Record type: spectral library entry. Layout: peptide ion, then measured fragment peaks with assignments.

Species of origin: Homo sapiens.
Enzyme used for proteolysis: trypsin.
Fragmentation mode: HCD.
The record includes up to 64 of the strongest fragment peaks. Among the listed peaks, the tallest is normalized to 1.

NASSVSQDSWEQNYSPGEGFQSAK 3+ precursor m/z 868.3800
110.072 <0.06>
120.081 <0.04> F immonium
129.103 <0.12> y1-H2O
130.066 <0.06>
130.087 <0.10> y1-NH3
136.076 <0.34> Y immonium
141.066 <0.05>
147.113 <0.18> y1
155.082 <0.04> int(PG)
157.098 <0.03>
158.093 <0.16> a2
159.092 <0.17> W immonium
186.088 <0.29> b2
199.181 <0.10>
226.082 <0.04>
227.176 <0.21>
234.146 <0.03>
240.098 <0.04>
243.109 <0.05> int(QN)
244.093 <0.03> int(QD)
273.119 <0.03> b3
284.124 <0.04> int(PGE)
301.187 <0.03>
305.183 <0.05> y3
321.177 <0.03>
324.133 <0.03>
340.259 <0.12>
342.143 <0.18> b4-H2O
360.152 <0.03> b4
408.195 <0.03>
441.210 <0.20> b5-H2O
442.207 <0.03>
454.974 <0.04>
479.250 <0.05>
496.992 <0.03>
580.308 <0.03> y5
590.584 <0.03>
608.296 <0.05>
609.284 <0.04>
637.329 <0.06> y6
656.295 <0.03> b7-H2O
737.328 <0.05>
766.374 <0.04> y7
815.404 <0.03>
820.354 <0.03>
823.398 <0.17> y8
851.435 <0.10>
853.452 <0.04>
854.417 <0.05>
858.381 <0.03>
865.386 <0.05>
902.439 <0.04> y9-H2O
918.461 <0.04>
920.450 <1.00> y9
1007.483 <0.43> y10
1016.482 <0.10>
1034.515 <0.04>
1035.517 <0.15>
1099.489 <0.04>
1170.558 <0.05>
1183.519 <0.04>
1412.592 <0.04>
1431.670 <0.04>
1719.123 <0.04>
Estimated probability: 0.99

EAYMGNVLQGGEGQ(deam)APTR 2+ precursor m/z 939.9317
201.087 <0.06> b2
254.706 <0.02>
266.671 <0.02>
303.111 <0.05> int(MGN)
334.231 <0.03>
346.139 <0.04> b3-H2O
364.151 <0.20> b3
365.219 <0.06>
373.220 <0.24> y3
401.184 <0.04>
402.181 <0.04> int(MGNV)
444.265 <0.12> y4
458.206 <0.03>
466.298 <0.04>
477.177 <0.03> b4-H2O
558.111 <0.03>
614.906 <0.03>
630.323 <0.15> y6
648.258 <0.04>
649.231 <0.05> b6-NH3
666.252 <0.05> b6
722.201 <0.03>
747.317 <0.19> b7-H2O
748.304 <0.14> b7-NH3
765.327 <0.10> b7
816.388 <0.12> y8
828.517 <0.05>
861.383 <0.04> b8-NH3
873.407 <0.70> y9
983.454 <0.05> y10-H2O
984.446 <0.14> y10-NH3
1001.462 <0.57> y10
1021.231 <0.04>
1079.507 <0.04>
1114.546 <1.00> y11
1213.619 <0.20> y12
1327.662 <0.13> y13
1384.683 <0.44> y14
1515.709 <0.12> y15
1780.704 <0.04>
Estimated probability: 0.99